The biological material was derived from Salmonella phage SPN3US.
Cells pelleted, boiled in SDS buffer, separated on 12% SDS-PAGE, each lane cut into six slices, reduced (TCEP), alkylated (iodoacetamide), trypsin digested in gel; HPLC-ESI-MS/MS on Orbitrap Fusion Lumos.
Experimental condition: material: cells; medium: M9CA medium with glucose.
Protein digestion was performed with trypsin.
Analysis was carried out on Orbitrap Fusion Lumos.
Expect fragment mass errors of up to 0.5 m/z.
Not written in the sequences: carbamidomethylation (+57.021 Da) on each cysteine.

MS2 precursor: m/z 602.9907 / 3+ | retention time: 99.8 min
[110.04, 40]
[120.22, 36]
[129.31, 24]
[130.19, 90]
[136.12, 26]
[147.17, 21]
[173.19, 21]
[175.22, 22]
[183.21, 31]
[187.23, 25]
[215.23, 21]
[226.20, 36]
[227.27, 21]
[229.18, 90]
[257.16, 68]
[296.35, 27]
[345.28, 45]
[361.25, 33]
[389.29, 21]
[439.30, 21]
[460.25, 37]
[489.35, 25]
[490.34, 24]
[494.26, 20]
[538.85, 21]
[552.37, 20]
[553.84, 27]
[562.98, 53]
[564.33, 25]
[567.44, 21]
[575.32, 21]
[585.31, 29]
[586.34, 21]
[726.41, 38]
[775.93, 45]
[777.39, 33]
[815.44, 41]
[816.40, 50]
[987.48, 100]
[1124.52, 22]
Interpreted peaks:
175.22: y1 +R
345.28: y3 +GL
173.19: y3²⁺
460.25: y4 +D
575.32: y5 +D
777.39: y7 +AM
389.29: y7²⁺
987.48: y9 +PI
494.26: y9²⁺
1124.52: y10 +H
562.98: y10²⁺
726.41: y13²⁺ +TLI
775.93: y14²⁺ +V
257.16: b2 +[Delta:H(2)C(2)]-MV
129.31: b2²⁺
553.84: y10-H2O²⁺
439.30: b4-H2O
552.37: b5-H2O
130.19: a1
229.18: a2
110.04: H immonium
Rank 1: [Delta:H(2)C(2)]-MVVTLIHPIAMDDGLR
Match probability: 75%
Other possibilities: nothing close